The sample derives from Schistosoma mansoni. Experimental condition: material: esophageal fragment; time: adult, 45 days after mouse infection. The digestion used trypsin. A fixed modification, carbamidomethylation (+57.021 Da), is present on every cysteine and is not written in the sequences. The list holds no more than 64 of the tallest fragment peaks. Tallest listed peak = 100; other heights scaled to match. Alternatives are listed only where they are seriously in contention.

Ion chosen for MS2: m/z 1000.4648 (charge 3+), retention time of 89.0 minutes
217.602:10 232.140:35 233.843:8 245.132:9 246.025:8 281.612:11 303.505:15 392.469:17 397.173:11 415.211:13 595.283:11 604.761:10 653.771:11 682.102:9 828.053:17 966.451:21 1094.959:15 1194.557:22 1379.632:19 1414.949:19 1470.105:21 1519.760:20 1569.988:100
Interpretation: MIIGDEELDQSFELGQEVEELTFDGR [weak, 60%] / another sequence or form [weak, 40%]
Neutral mass: 2998.373 Da
Annotation: y2 = 232.140; y10 = 1194.557; y8 = 966.451; y12 = 1379.632; y5 = 595.283; b2 = 245.132